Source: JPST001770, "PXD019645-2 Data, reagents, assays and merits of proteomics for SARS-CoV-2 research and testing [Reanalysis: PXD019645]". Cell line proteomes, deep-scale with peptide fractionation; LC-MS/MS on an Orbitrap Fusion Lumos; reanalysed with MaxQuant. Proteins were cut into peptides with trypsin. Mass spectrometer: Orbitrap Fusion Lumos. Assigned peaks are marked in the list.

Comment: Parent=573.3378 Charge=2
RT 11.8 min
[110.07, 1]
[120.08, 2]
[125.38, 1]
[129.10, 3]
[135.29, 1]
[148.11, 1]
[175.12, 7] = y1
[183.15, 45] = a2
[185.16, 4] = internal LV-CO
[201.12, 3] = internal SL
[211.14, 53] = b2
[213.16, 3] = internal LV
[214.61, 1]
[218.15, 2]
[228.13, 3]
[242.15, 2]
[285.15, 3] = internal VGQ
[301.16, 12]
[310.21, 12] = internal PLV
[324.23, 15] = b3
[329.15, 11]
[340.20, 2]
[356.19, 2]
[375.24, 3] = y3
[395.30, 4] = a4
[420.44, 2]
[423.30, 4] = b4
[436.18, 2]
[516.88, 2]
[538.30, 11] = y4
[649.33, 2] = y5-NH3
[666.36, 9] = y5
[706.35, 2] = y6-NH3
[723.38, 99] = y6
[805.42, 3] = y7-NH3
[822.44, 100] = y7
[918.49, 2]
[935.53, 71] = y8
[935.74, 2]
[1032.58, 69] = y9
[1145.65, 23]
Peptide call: LPLVGQYSLR
Probability: 99%
Modified residues: none | Chemical formula: C53H88N14O14 | Calculated mass: 1144.6604 Da | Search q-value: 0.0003 | Precursor neutral mass: 1144.661 Da